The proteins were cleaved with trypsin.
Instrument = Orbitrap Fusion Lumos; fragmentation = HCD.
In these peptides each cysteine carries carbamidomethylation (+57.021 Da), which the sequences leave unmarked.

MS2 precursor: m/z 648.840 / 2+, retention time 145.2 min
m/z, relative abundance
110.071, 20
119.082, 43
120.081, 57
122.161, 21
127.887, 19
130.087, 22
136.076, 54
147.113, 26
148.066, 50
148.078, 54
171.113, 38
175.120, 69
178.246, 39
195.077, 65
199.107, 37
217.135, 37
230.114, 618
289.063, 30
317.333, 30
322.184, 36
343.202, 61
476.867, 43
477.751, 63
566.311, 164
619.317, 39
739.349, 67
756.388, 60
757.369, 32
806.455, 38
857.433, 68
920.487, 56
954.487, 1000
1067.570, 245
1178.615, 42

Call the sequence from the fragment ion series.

A precursor at m/z 648.840 with charge 2+ means a neutral mass of 1295.665 Da.

y ladder from the C-terminus, baseline water + proton = 19.018:
y1 175.120: +156.102 = R
y2 322.184: +147.064 = F
y4 566.311: +244.127 = tentatively F + P, or L/I + M, order unknown
y5 756.388: +190.077 = W(+3.99)
y6 857.433: +101.045 = T
y7 954.487: +97.054 = P
y8 1067.570: +113.083 = L/I
Beyond the last y ion, up to the whole peptide (MH+): 229.10 = tentatively Q + T, order unknown

b-ion series, N-terminus onward, starting at 1.007 (a proton):
b2 230.114: +229.107 = tentatively Q + T, order unknown
b3 343.202: +113.088 = L/I

Putting the steps together: [229.107 Da]LPTW[+3.9949][244.127 Da]FR. This is not a full sequence. Read L as L or I.

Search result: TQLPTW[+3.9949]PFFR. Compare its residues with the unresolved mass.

229.107 = TQ (calculated 229.106)
244.127 = PF (calculated 244.121)
The peptide's calculated mass is 1295.666 Da.

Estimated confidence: high
What each peak is: immonium F (120.081) | internal PT-CO (171.113) | y1 (175.120) | internal PT (199.107) | b2 (230.114) | y2 (322.184) | b3 (343.202) | y7++ (477.751) | y4 (566.311) | y5-NH3 (739.349) | y5 (756.388) | y6 (857.433) | y7 (954.487) | y8 (1067.570) | y9-NH3 (1178.615)